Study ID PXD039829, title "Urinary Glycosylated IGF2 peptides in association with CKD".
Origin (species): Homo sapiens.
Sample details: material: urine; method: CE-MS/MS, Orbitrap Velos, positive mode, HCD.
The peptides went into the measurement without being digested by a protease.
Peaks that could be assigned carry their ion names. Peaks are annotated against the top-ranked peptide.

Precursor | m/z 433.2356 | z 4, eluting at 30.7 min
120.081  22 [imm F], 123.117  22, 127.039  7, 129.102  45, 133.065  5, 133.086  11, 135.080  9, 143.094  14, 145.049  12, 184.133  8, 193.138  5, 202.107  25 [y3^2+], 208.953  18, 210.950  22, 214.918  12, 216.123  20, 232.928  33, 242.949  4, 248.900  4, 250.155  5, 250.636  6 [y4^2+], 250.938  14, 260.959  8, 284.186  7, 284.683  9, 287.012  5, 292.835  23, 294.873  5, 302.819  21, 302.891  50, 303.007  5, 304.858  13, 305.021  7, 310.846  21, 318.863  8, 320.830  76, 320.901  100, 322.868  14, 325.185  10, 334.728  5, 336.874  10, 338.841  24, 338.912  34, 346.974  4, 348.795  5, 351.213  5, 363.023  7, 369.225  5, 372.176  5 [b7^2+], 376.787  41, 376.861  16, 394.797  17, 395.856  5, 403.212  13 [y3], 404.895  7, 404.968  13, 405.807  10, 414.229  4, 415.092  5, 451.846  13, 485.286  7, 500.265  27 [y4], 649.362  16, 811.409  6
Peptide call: FKDSAHGFLKVPPRM, 60%; other, 40%
Observed mass: 1728.913 Da